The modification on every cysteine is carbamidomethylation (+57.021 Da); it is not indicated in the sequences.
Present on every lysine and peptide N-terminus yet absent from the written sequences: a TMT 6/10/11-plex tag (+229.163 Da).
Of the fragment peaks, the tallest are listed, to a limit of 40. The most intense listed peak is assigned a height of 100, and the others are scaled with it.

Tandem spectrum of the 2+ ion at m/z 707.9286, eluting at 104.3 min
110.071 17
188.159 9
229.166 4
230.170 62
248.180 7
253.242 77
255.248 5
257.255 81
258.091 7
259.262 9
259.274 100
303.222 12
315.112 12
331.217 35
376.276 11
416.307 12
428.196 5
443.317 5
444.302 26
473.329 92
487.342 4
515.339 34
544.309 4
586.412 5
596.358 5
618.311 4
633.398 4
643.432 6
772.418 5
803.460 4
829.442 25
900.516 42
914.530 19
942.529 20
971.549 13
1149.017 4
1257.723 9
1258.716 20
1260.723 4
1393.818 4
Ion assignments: {"y1 +K": 376.28, "y2 +P": 473.33, "y3 +I": 586.41, "y4 +G": 643.43, "y5 +C": 803.46, "y6 +P": 900.52, "y7 +A": 971.55, "b1 +T": 331.22, "b2 +I": 444.30, "b3 +A": 515.34, "b5 +PC": 772.42, "b6 +G": 829.44, "b7 +I": 942.53, "a1": 303.22, "a2": 416.31, "a3": 487.34, "a7": 914.53, "int PC": 258.09, "int PCG": 315.11, "int PCGI": 428.20, "whole tag": 230.17}
Assignment: TIAPCGIPK
Estimated probability: 99%
Close rivals: -
Calculated monoisotopic mass: 1413.8420 Da
Precursor mass error: +0.5 ppm
Intensity explained: 55%
Stretches of unproven order: none

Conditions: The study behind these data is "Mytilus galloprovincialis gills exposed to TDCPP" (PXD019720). Derived from Mytilus galloprovincialis. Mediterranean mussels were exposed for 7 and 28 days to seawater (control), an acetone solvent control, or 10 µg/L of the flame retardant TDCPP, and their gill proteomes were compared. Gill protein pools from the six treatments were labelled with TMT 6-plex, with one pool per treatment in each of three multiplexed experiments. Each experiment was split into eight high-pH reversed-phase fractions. Sample conditions: run type: fraction series; material: gills; mixed conditions: control, solvent control (acetone) and TDCPP 10 µg/L at 7 and 28 days; extract: high pH reversed-phase peptide fraction; fraction: fraction 7. For digestion, trypsin was used. Analysis was carried out on LTQ Orbitrap Elite.